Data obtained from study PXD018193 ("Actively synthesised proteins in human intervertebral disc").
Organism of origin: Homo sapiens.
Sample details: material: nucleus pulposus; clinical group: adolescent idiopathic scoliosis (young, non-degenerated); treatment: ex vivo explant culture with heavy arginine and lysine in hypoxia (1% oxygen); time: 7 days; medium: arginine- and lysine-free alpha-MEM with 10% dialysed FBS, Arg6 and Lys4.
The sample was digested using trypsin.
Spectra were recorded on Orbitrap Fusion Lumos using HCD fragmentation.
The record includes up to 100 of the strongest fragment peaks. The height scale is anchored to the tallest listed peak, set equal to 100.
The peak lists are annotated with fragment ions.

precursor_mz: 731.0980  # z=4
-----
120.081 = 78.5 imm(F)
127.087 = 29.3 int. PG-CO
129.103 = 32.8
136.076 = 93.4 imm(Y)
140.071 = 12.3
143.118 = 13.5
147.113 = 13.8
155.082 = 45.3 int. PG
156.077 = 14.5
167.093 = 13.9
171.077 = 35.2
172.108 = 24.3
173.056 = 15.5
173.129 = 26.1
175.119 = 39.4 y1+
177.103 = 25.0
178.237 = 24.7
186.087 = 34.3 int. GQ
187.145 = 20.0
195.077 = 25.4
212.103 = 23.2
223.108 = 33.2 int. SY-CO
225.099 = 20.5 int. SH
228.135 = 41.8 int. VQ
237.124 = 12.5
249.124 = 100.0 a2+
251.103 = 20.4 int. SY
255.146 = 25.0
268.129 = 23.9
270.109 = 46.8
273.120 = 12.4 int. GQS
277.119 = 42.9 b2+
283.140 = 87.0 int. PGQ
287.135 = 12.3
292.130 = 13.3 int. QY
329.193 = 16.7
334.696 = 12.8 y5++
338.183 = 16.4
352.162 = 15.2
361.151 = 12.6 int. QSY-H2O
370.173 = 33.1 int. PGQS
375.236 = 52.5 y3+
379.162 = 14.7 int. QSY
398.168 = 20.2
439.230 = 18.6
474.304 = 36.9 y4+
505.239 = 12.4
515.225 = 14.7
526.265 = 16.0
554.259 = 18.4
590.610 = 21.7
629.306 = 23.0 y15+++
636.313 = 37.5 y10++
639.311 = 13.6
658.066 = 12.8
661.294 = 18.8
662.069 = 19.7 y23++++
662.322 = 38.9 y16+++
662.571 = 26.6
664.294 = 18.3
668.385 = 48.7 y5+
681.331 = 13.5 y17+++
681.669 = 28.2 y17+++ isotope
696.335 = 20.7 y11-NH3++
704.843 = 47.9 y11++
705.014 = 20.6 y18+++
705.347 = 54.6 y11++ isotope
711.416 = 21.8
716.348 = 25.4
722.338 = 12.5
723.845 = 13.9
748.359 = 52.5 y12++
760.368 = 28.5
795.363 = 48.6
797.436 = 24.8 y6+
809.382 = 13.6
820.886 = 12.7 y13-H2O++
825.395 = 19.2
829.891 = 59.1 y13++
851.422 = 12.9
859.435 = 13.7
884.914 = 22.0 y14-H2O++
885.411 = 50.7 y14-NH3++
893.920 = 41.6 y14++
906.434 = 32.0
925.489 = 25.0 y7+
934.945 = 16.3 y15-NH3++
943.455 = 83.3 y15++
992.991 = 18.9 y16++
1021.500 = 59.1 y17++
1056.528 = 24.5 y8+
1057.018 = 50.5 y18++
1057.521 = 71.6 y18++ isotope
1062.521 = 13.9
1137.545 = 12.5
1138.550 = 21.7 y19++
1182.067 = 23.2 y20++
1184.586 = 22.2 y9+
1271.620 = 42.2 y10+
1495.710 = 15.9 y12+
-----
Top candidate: FEPGQSYAGVVQYSHSQMQEH(cam)VSLR
Est. probability: 90%
PTMs: carbamidomethylation on H21 | Theoretical neutral mass: 2920.3562 Da | Precursor mass error: +2.3 ppm | Matched intensity: 67% | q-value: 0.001 | Protein match: Collagen alpha-1(VI) chain (COL6A1, P12109) | Residues: 653-677 | Species: Homo sapiens | Precursor neutral mass: 2920.363 Da